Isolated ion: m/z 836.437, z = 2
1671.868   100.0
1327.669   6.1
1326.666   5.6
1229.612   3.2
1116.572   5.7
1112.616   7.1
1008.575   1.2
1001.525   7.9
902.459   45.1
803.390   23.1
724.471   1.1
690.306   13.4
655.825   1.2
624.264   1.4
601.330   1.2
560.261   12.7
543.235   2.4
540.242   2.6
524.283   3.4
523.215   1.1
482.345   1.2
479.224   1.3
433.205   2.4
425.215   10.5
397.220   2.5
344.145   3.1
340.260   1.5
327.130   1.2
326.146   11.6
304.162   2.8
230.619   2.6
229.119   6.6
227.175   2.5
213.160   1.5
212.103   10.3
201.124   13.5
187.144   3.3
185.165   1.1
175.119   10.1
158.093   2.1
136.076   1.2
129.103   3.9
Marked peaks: 175.12: y(1) +R; 560.26: y(4) +PNC(+71.04); 213.16: b(2) +IV; 482.35: b(4) +LR; 724.47: b(6) +LE; 1112.62: b(9) +C(+57.02)VE; 158.09: y(1)-NH3; 543.24: y(4)-NH3; 185.17: a(2); 1671.87: p
Leading candidate: IVLRLEC(+57.02)VEPNC(+71.04)R, tentative
Neutral mass: 1670.859 Da

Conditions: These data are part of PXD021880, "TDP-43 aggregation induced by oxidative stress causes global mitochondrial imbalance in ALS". organism=Mus musculus. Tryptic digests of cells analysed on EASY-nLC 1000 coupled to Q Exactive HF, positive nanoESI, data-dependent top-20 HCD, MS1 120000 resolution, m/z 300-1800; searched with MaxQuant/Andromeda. Proteolysis: trypsin. Spectrometer: Q Exactive HF. Peaks come from MaxQuant's processed lists, in which most multiply charged fragments are given as 1+.